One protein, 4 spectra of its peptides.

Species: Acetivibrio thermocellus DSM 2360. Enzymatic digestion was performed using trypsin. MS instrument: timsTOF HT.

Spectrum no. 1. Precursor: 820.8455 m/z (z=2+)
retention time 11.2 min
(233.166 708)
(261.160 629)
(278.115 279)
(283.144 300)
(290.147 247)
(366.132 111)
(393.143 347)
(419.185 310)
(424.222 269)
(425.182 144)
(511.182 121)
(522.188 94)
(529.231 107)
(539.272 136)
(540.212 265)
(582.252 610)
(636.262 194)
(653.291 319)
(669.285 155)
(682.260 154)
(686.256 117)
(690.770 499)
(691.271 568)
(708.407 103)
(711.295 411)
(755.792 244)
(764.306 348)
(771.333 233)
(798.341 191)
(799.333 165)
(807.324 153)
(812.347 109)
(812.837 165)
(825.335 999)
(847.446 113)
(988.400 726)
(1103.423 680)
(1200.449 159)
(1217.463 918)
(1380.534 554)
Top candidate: LFYNDYNEYEDR
How sure: high
Close rivals: none in contention
Marked peaks:
(233.166 708) <a2>
(261.160 629) <b2>
(278.115 279) <int(YN)>
(283.144 300) <unknown>
(290.147 247) <y2>
(366.132 111) <unknown>
(393.143 347) <int(YND)>
(419.185 310) <y3>
(424.222 269) <b3>
(425.182 144) <int(FYN)>
(511.182 121) <unknown>
(522.188 94) <unknown>
(529.231 107) <unknown>
(539.272 136) <unknown>
(540.212 265) <int(FYND)>
(582.252 610) <y4>
(636.262 194) <b5-NH3>
(653.291 319) <b5>
(669.285 155) <unknown>
(682.260 154) <y10-NH3 2+>
(686.256 117) <unknown>
(690.770 499) <y10 2+>
(691.271 568) <y10 2+ isotope>
(708.407 103) <unknown>
(711.295 411) <y5>
(755.792 244) <y11-NH3 2+>
(764.306 348) <y11 2+>
(771.333 233) <unknown>
(798.341 191) <b6-H2O>
(799.333 165) <b6-NH3>
(807.324 153) <y6-H2O>
(812.347 109) <unknown>
(812.837 165) <unknown>
(825.335 999) <y6>
(847.446 113) <unknown>
(988.400 726) <y7>
(1103.423 680) <y8>
(1200.449 159) <y9-NH3>
(1217.463 918) <y9>
(1380.534 554) <y10>

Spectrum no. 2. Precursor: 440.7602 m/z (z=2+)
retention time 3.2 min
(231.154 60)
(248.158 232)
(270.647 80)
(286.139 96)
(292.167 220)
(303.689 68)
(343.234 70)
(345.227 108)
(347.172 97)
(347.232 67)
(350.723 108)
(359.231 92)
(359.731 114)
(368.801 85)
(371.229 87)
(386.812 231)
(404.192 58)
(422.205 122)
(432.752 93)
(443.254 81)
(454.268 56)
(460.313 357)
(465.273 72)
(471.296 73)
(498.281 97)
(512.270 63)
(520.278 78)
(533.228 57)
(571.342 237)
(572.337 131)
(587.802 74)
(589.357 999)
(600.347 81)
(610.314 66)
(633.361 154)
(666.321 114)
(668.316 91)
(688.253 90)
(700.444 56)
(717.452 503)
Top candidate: YKELVTK
How sure: high
Close rivals: none in contention
Marked peaks:
(231.154 60) <unknown>
(248.158 232) <y2>
(270.647 80) <unknown>
(286.139 96) <unknown>
(292.167 220) <b2>
(303.689 68) <unknown>
(343.234 70) <unknown>
(345.227 108) <unknown>
(347.172 97) <unknown>
(347.232 67) <y3>
(350.723 108) <unknown>
(359.231 92) <y6 2+>
(359.731 114) <unknown>
(368.801 85) <unknown>
(371.229 87) <int(KEL)>
(386.812 231) <unknown>
(404.192 58) <unknown>
(422.205 122) <unknown>
(432.752 93) <unknown>
(443.254 81) <int(ELVT)>
(454.268 56) <unknown>
(460.313 357) <y4>
(465.273 72) <unknown>
(471.296 73) <unknown>
(498.281 97) <unknown>
(512.270 63) <unknown>
(520.278 78) <unknown>
(533.228 57) <unknown>
(571.342 237) <y5-H2O>
(572.337 131) <y5-NH3>
(587.802 74) <unknown>
(589.357 999) <y5>
(600.347 81) <unknown>
(610.314 66) <unknown>
(633.361 154) <b5>
(666.321 114) <unknown>
(668.316 91) <unknown>
(688.253 90) <unknown>
(700.444 56) <unknown>
(717.452 503) <y6>

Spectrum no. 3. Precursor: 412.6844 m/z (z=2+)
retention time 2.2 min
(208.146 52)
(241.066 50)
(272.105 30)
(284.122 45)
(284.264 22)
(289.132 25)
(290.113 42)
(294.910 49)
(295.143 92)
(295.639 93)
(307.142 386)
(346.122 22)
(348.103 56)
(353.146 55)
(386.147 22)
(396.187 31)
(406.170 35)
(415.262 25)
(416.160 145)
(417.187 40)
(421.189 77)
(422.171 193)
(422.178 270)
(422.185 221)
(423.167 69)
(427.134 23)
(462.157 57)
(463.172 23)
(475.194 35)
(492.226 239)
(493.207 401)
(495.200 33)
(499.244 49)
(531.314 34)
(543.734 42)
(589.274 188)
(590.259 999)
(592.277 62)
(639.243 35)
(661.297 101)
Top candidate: YAPADC[Carbamidomethyl]K
How sure: high
Close rivals: none in contention
Marked peaks:
(208.146 52) <unknown>
(241.066 50) <unknown>
(272.105 30) <unknown>
(284.122 45) <int(PAD)>
(284.264 22) <unknown>
(289.132 25) <y2-H2O>
(290.113 42) <y2-NH3>
(294.910 49) <unknown>
(295.143 92) <unknown>
(295.639 93) <unknown>
(307.142 386) <y2>
(346.122 22) <unknown>
(348.103 56) <unknown>
(353.146 55) <unknown>
(386.147 22) <unknown>
(396.187 31) <unknown>
(406.170 35) <unknown>
(415.262 25) <unknown>
(416.160 145) <unknown>
(417.187 40) <unknown>
(421.189 77) <unknown>
(422.171 193) <y3>
(422.178 270) <unknown>
(422.185 221) <unknown>
(423.167 69) <unknown>
(427.134 23) <unknown>
(462.157 57) <unknown>
(463.172 23) <unknown>
(475.194 35) <y4-H2O>
(492.226 239) <unknown>
(493.207 401) <y4>
(495.200 33) <unknown>
(499.244 49) <unknown>
(531.314 34) <unknown>
(543.734 42) <unknown>
(589.274 188) <unknown>
(590.259 999) <y5>
(592.277 62) <unknown>
(639.243 35) <unknown>
(661.297 101) <y6>

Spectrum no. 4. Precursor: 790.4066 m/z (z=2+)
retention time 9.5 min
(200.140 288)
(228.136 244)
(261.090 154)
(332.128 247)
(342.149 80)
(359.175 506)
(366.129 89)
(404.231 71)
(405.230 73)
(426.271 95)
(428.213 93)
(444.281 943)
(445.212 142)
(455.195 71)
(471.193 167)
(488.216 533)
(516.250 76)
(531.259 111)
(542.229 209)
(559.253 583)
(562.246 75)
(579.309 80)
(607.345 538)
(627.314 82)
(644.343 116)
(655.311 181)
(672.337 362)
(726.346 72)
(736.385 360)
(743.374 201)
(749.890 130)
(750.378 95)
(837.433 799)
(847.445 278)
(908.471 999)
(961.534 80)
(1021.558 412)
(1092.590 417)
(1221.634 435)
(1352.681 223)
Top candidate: NLMEALATEYPTVK
How sure: high
Close rivals: none in contention
Marked peaks:
(200.140 288) <a2>
(228.136 244) <b2>
(261.090 154) <int(ME)>
(332.128 247) <int(MEA)>
(342.149 80) <b3-NH3>
(359.175 506) <b3>
(366.129 89) <unknown>
(404.231 71) <unknown>
(405.230 73) <unknown>
(426.271 95) <y4-H2O>
(428.213 93) <unknown>
(444.281 943) <y4>
(445.212 142) <int(LMEA)>
(455.195 71) <unknown>
(471.193 167) <b4-NH3>
(488.216 533) <b4>
(516.250 76) <unknown>
(531.259 111) <a5>
(542.229 209) <b5-NH3>
(559.253 583) <b5>
(562.246 75) <unknown>
(579.309 80) <unknown>
(607.345 538) <y5>
(627.314 82) <unknown>
(644.343 116) <a6>
(655.311 181) <b6-NH3>
(672.337 362) <b6>
(726.346 72) <b7-NH3>
(736.385 360) <y6>
(743.374 201) <b7>
(749.890 130) <unknown>
(750.378 95) <unknown>
(837.433 799) <y7>
(847.445 278) <unknown>
(908.471 999) <y8>
(961.534 80) <unknown>
(1021.558 412) <y9>
(1092.590 417) <y10>
(1221.634 435) <y11>
(1352.681 223) <y12>

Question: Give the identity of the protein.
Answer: Beta-xylanase (Cthe_1838, A3DGI0).

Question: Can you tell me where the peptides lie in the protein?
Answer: NLMEALATEYPTVK (330-343), YAPADCK (396-402), LFYNDYNEYEDR (403-414), YKELVTK (489-495).

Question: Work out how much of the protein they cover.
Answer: 6% of the sequence (40 out of 619 residues).